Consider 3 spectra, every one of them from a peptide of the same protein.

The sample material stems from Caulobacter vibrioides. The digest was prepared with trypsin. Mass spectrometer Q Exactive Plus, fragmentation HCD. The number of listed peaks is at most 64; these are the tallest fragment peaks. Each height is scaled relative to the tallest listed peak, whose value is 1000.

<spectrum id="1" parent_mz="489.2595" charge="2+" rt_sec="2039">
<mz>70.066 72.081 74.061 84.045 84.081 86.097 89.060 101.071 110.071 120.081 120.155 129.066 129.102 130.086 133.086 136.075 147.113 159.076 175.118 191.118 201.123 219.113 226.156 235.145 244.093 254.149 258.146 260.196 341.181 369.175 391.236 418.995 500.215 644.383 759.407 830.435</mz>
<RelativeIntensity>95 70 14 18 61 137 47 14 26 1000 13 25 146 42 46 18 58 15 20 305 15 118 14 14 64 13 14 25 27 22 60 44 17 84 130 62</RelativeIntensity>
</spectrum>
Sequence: FADGPVMLK (prob. 99%)
Ions assigned:
y1: 147.11
y2: 260.20
y3: 391.24
y6: 644.38
y7: 759.41
y8: 830.44
b2: 219.11
y1-H2O: 129.10
y1-NH3: 130.09
a2: 191.12
int. ADG: 244.09
int. GPV: 254.15
int. DGPV: 369.18
P immonium: 70.07
V immonium: 72.08
K-NH3 immonium: 84.08
L/I immonium: 86.10
F immonium: 120.08

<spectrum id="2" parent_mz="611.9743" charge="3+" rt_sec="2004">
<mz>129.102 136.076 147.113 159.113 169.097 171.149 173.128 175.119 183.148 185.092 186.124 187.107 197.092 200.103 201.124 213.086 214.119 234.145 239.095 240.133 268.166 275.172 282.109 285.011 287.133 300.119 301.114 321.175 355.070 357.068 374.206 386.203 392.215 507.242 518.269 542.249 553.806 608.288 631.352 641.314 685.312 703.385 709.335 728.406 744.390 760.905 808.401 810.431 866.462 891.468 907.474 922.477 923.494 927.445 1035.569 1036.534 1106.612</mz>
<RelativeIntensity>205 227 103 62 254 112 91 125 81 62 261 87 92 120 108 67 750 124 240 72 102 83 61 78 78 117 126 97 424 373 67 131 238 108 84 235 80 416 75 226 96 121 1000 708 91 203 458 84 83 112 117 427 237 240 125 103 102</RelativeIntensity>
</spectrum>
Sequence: VSAQPDSLEVVTTDASSK (prob. 99%)
Ions assigned:
y1: 147.11
y2: 234.15
y3: 321.18
y4: 392.22
y5: 507.24
y6: 608.29
y7: 709.34
y8: 808.40
y9: 907.47
b2: 187.11
b4: 386.20
b7: 685.31
b9: 927.45
y1-H2O: 129.10
y4-H2O: 374.21
b2-H2O: 169.10
b3-H2O: 240.13
a2: 159.11
int. PDS-H2O: 282.11
int. SAQ: 287.13
int. PDS: 300.12
int. PDSLE: 542.25
int. PDSLEV: 641.31

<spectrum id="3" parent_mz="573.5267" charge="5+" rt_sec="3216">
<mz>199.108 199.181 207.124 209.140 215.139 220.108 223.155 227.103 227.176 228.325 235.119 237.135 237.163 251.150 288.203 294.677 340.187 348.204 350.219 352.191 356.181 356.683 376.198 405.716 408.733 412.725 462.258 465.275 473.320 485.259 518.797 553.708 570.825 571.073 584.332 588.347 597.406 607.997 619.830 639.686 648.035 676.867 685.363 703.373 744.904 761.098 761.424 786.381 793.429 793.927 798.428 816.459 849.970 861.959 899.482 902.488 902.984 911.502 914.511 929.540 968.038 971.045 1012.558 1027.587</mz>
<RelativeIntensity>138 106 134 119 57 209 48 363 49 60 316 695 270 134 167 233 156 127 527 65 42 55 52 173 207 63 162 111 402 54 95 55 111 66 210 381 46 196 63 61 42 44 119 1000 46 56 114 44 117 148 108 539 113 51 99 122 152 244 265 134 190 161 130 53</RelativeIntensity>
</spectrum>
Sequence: VHLPHPEILTAMRPGATLLLDDGKLR (prob. 99%)
Ions assigned:
y2: 288.20
y4: 473.32
y4++: 237.16
y5: 588.35
y5++: 294.68
y6: 703.37
y6++: 352.19
y7: 816.46
y7++: 408.73
y8: 929.54
y8++: 465.28
y17++: 914.51
y18++: 971.05
y19++: 1027.59
y25^5: 553.71
b2: 237.14
b3: 350.22
b5: 584.33
b7++: 405.72
b8++: 462.26
b9++: 518.80
b17++: 911.50
b17+++: 608.00
b18++: 968.04
y6-H2O: 685.36
b17-H2O++: 902.49
b17-NH3++: 902.98
a2: 209.14
int. PE-CO: 199.11
int. IL-CO: 199.18
int. PH-CO: 207.12
int. LT: 215.14
int. HL-CO: 223.16
int. PE: 227.10
int. IL: 227.18
int. PH: 235.12
int. HL: 251.15
int. PEI: 340.19
int. HLP: 348.20
int. HLPH: 485.26

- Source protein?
  Pyruvate kinase (CCNA_02130, A0A0H3C915).

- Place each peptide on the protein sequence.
  FADGPVMLK (80-88), VHLPHPEILTAMRPGATLLLDDGKLR (107-132), VSAQPDSLEVVTTDASSK (417-434).

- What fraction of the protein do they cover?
  53 of 476 residues; coverage 11%.